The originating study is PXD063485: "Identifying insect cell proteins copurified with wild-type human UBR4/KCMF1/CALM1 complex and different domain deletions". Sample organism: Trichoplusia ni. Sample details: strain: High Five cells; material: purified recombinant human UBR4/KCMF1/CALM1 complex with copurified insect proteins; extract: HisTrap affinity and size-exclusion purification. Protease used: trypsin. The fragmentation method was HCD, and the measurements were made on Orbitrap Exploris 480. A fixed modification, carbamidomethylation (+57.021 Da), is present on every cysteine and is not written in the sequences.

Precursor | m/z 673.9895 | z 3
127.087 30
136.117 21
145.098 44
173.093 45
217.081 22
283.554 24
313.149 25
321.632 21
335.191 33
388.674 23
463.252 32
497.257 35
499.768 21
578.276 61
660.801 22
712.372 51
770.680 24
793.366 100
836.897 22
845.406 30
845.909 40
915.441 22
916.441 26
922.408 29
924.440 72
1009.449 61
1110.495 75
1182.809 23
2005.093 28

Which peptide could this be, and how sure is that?
* ATTGPRQPTTSESQDQTSK: 99%

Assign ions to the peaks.
335.19 y(3); 463.25 y(4); 578.28 y(5); 793.37 y(7); 922.41 y(8); 1009.45 y(9); 1110.50 y(10); 845.41 y(15)^2; 924.44 y(17)^2; 173.09 b(2); 712.37 b(7); 388.67 y(7)-17^2; 836.90 y(15)-17^2; 915.44 y(17)-18^2; 313.15 b(4)-18; 497.26 b(10)-18^2; 145.10 a(2); 217.08 internal SE; 845.91 y(15)^2 13C